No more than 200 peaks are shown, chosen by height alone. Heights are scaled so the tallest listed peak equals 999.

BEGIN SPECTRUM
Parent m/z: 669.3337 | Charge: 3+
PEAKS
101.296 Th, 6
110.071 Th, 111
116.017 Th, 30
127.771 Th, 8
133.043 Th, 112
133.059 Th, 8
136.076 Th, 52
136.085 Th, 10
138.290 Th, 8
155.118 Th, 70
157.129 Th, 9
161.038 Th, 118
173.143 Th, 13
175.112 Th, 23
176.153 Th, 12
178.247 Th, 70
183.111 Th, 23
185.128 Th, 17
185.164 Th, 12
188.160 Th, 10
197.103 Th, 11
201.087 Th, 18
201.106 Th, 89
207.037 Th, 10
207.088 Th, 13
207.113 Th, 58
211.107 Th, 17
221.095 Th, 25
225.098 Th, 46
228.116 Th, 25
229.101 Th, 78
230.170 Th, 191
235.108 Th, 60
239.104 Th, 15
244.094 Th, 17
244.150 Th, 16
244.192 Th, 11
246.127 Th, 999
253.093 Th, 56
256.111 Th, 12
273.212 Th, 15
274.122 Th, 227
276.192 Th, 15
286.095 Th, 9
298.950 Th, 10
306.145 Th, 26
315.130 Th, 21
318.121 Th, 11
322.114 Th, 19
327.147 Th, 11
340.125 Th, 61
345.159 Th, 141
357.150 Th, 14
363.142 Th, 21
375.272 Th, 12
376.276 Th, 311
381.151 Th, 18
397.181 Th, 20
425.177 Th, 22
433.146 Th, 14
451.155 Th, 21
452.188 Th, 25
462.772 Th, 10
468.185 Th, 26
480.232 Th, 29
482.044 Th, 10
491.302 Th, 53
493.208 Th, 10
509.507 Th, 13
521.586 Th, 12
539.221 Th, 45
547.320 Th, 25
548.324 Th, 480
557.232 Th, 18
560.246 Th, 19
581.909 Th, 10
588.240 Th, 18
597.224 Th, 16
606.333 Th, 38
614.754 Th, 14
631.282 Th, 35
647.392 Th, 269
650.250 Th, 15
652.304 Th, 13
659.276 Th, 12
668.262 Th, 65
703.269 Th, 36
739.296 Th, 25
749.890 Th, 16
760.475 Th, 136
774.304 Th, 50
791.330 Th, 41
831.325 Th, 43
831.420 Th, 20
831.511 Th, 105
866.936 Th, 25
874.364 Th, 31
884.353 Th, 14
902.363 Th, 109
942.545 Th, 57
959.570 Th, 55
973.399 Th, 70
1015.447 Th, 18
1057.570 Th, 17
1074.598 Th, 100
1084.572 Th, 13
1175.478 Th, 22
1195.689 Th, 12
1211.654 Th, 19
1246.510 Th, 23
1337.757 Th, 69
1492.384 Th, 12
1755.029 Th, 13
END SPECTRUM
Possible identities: {"C[Carbamidomethyl]IAYAESHDQALVGDK[TMT6plex]": 0.99}
Formula: C83[13C]4H137N22[15N]O29S
Theoretical neutral mass: 2004.9778 Da
Precursor mass error: +0.7 ppm
Matched intensity: 70%
Bond coverage: 12 of 15
Protein: 1,4-alpha-glucan-branching enzyme (GBE1, Q04446)
Protein positions: 473-488
Taxon: Homo sapiens
Stretches of unproven order: C1-I2, A5-S7
What each peak is: 110.071 [immonium H] | 133.043 [a1] | 136.076 [immonium Y] | 185.128 [int(IA)] | 197.103 [int(SH-CO)] | 201.087 [int(AE)] | 207.088 [int(SH-H2O)] | 207.113 [int(AY-CO)] | 225.098 [int(SH)] | 230.170 [whole tag] | 235.108 [int(AY)] | 244.094 [int(DQ)] | 246.127 [a2] | 253.093 [int(HD)] | 256.111 [b2-H2O] | 274.122 [b2] | 306.145 [int(AYA)] | 315.130 [int(DQA)] | 322.114 [int(SHD-H2O)] | 327.147 [b3-H2O] | 340.125 [int(SHD)] | 345.159 [b3] | 376.276 [y1] | 381.151 [int(HDQ)] | 425.177 [int(AESH)] | 452.188 [int(HDQA)] | 468.185 [int(SHDQ)] | 491.302 [y2] | 548.324 [y3] | 588.240 [b10(2+)] | 606.333 [y9(2+)] | 614.754 [b11-H2O(2+)] | 647.392 [y4] | 749.890 [y12(2+)] | 760.475 [y5] | 831.420 [y13(2+)] | 831.511 [y6] | 866.936 [y14(2+)] | 942.545 [y7-NH3] | 959.570 [y7] | 1057.570 [y8-NH3] | 1074.598 [y8] | 1175.478 [b10] | 1211.654 [y9] | 1246.510 [b11]

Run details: The analysed material came from Homo sapiens. Experimental condition: material: secretome (cell culture supernatant). Proteolysis was carried out with trypsin. Instrument: Q Exactive.